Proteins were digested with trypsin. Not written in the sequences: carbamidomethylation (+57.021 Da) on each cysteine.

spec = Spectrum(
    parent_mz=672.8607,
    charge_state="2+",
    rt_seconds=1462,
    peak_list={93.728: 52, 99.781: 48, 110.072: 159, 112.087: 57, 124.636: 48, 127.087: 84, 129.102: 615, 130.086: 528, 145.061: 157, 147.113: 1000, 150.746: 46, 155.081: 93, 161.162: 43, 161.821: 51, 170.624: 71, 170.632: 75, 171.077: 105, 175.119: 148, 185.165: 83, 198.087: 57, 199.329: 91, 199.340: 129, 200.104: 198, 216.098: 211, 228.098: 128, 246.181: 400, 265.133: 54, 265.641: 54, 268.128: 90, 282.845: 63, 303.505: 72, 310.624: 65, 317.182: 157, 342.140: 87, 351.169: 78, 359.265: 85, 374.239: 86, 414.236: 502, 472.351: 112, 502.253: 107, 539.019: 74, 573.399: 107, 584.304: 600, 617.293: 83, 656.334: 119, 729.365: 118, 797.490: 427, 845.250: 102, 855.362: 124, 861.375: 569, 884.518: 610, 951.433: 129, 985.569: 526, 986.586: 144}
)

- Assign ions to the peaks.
  110.072  imm H
129.102  y1-H2O
130.086  y1-NH3
145.061  b2
147.113  y1
198.087  internal TN-H2O
216.098  internal TN
228.098  b3-H2O
246.181  y2
342.140  b4-H2O
359.265  y3
472.351  y4
573.399  y5
797.490  y7
855.362  b9-H2O
884.518  y8
985.569  y9

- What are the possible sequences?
  SGTNTSSHTLLVK
P(correct): 99%
Competing matches: none close

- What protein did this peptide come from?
  Titin (A0A5K4F423), residues 8104 to 8116.

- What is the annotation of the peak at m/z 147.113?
  m/z 147.113 is identified as y1, representing the last residue (K), charge 1+.

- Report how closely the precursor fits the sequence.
  The mass error is +1.7 ppm, as the calculated m/z is 672.8595.